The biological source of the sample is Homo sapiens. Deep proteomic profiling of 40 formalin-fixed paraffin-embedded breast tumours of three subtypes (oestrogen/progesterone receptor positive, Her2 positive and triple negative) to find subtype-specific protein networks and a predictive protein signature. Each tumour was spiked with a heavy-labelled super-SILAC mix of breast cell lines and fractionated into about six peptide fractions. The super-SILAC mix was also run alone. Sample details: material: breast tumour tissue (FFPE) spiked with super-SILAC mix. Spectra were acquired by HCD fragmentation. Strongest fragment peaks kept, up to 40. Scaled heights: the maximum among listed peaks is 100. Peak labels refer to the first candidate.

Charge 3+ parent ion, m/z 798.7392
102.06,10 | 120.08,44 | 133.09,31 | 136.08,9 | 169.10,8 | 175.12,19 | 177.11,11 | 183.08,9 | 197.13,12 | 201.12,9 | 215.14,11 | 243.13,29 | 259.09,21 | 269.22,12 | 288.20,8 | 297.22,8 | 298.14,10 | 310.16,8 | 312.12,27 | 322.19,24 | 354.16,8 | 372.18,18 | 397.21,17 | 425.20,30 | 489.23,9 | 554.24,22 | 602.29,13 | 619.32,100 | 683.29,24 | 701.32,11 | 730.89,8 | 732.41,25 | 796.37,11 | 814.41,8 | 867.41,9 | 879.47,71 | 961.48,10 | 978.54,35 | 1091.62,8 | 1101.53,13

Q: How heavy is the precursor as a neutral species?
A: Subtract 1.00728 from the m/z and multiply the result by 3: 2393.196 Da.

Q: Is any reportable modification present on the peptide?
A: Yes, this peptide has cyclisation to pyroglutamate on the N-terminus.

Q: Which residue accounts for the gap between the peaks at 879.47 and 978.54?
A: A residue mass of 99.07, that of valine (V), matches the observed gap of 99.07.

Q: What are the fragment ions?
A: 175.12 -> y1 +R; 322.19 -> y2 +F; 619.32 -> y5 +PAE; 310.16 -> y5++; 732.41 -> y6 +I; 879.47 -> y7 +F; 978.54 -> y8 +V; 1091.62 -> y9 +L; 183.08 -> b2 +(pyro)-QA; 312.12 -> b3 +E; 425.20 -> b4 +L; 554.24 -> b5 +E; 683.29 -> b6 +E; 796.37 -> b7 +I; 867.41 -> b8 +A; 602.29 -> y5-NH3; 397.21 -> a4; 169.10 -> int. PA; 201.12 -> int. SL; 215.14 -> int. EL-CO; 243.13 -> int. EL; 259.09 -> int. EE; 298.14 -> int. PAE; 354.16 -> int. ELE-H2O; 372.18 -> int. ELE; 102.06 -> imm. E; 120.08 -> imm. F

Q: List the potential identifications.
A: (pyro)-QAELEEIAFDSSLVFIPAEFR (secure, 99%)

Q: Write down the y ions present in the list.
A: y1, y2, y5, y6, y7, y8 and y9.

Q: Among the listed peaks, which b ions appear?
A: b2, b3, b4, b5, b6, b7 and b8.

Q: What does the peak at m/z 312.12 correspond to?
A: m/z 312.12 = b3; the first 3 residues (QAE), charge 1+.

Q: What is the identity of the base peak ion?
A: That peak, m/z 619.32, is y5: the last 5 residues (PAEFR), charge 1+.